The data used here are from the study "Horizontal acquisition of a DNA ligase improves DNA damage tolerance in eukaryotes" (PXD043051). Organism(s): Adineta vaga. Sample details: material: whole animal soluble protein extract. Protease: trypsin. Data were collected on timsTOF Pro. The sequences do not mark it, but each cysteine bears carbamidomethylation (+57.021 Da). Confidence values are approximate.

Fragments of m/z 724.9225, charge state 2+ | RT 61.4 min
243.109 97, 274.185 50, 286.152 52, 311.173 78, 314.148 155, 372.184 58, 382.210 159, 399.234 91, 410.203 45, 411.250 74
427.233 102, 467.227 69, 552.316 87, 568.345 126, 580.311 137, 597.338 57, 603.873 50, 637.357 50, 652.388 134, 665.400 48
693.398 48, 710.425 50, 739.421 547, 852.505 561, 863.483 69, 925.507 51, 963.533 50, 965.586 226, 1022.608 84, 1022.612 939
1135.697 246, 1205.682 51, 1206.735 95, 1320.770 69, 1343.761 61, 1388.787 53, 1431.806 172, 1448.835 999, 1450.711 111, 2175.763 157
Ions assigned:
243.109 b3
274.185 y2
286.152 a4
314.148 b4
399.234 a5
410.203 b5-NH3
411.250 y3
427.233 b5
467.227 b6-NH3
568.345 y10++
580.311 b7-NH3
597.338 b7
603.873 y11++
652.388 y5
693.398 b8-NH3
710.425 b8
739.421 y6
852.505 y7
925.507 b10
965.586 y8
1022.612 y9
1135.697 y10
1206.735 y11
1320.770 y12
1448.835 precursor
Top hit: AGNALGLLSQIHVR [high]
Modifications: none | Theoretical neutral mass: 1447.8259 Da | Error: +3.1 ppm | Matched intensity: 80% | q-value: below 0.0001 | Measured neutral mass: 1447.830 Da